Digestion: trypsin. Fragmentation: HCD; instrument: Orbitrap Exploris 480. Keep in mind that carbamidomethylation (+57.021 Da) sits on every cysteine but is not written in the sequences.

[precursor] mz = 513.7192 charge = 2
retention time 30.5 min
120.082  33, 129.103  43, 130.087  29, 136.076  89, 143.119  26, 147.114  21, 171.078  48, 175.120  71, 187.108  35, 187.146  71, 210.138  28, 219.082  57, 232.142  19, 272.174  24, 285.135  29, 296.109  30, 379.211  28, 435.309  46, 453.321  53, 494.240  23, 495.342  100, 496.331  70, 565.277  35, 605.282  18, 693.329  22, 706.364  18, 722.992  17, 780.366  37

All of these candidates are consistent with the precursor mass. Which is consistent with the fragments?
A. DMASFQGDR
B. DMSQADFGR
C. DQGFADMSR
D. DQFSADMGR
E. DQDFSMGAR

Final answer: B, DMSQADFGR.

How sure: confident, 99%
Fragment assignments: 120.082 immonium F; 175.120 y1; 219.082 a2; 232.142 y2; 379.211 y3; 494.240 y4; 565.277 y5; 693.329 y6; 780.366 y7